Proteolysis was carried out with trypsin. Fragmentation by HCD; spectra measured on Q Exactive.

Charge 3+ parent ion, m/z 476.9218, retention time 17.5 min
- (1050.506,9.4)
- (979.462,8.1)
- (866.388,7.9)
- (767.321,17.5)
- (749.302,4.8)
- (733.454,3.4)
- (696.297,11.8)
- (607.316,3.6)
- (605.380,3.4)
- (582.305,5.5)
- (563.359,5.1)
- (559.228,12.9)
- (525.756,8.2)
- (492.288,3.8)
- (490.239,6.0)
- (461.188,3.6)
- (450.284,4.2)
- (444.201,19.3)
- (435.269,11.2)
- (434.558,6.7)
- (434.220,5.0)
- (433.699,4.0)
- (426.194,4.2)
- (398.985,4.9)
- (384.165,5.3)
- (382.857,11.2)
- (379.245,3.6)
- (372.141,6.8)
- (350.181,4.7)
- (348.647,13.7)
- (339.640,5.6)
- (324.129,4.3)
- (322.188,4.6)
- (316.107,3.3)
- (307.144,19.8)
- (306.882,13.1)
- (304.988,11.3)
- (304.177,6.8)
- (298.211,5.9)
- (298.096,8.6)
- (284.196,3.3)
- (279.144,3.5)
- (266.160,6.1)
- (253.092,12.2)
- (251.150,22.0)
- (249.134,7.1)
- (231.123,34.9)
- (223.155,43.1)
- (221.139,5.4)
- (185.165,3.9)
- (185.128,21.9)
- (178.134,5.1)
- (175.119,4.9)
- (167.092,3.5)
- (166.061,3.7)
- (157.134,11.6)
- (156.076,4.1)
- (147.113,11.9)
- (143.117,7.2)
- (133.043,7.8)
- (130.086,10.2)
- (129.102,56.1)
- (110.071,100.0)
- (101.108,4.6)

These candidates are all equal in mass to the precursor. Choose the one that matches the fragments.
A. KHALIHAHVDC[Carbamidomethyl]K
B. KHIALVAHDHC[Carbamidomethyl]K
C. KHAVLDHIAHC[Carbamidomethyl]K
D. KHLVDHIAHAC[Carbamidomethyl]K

Answer: B

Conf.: 99%
Identified fragments: {"y1+": 147.113, "y2+": 307.144, "y3+": 444.201, "y4+": 559.228, "y5+": 696.297, "y5++": 348.647, "y6+": 767.321, "y6++": 384.165, "y7+": 866.388, "y7++": 433.699, "y8+": 979.462, "y8++": 490.239, "y9+": 1050.506, "y9++": 525.756, "y10++": 582.305, "y11+++": 434.220, "b2+": 266.160, "b3+": 379.245, "b4+": 450.284, "b5+": 563.359, "y1-H2O+": 129.102, "y1-NH3+": 130.086, "y3-H2O+": 426.194, "y5-H2O++": 339.640, "y6-H2O+": 749.302, "b2-NH3+": 249.134, "a1+": 101.108, "internal IA-CO": 157.134, "internal IA": 185.128, "internal HI-CO": 223.155, "internal HI": 251.150, "internal HD": 253.092, "internal ALV": 284.196, "internal HC[Carbamidomethyl]": 298.096, "internal IAL": 298.211, "internal HIA": 322.188, "internal AHD": 324.129, "internal HIAL": 435.269, "internal AHDH": 461.188, "immonium H": 110.071, "immonium C(cam)": 133.043, "y11+++ 13C": 434.558}